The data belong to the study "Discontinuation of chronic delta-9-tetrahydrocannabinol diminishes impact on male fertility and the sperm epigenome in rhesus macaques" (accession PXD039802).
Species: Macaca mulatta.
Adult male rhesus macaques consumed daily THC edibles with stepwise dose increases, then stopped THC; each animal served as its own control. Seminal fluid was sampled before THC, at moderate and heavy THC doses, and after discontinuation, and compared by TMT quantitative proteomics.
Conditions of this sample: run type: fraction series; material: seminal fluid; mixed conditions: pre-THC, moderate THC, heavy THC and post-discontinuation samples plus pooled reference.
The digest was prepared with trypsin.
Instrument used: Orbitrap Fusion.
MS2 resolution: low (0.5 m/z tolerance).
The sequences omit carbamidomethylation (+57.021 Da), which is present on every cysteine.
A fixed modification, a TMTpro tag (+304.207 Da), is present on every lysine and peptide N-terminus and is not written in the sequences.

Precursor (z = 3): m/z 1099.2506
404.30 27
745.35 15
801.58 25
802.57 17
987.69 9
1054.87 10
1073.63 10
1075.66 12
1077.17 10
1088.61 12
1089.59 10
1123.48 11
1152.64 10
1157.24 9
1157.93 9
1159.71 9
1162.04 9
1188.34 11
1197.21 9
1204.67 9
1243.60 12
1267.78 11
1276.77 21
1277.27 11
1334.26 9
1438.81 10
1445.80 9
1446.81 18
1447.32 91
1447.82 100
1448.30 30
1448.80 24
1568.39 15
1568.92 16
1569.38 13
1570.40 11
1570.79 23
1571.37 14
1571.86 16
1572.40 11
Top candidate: VPEDQTGLSGGVASFVCQATGEPKPR - 90%
Mods: only the fixed ones
Intensity explained: 37%
Bonds covered: 8 of 25
Neutral mass: 3294.730 Da
Order not shown by the fragments: P2-D4, Q5-T6, G7-V16, C17-Q18, G21-E22, P23-R26
Annotated peaks: y10 = 1447.82; b1 = 404.30; y4 = 801.58; y25 2+ = 1446.81; y4 13C = 802.57; b4 = 745.35; y7 = 1088.61; y7 13C = 1089.59; y20-H2O 2+ = 1152.64; y20 2+ = 1162.04; y6 = 987.69; y8 = 1159.71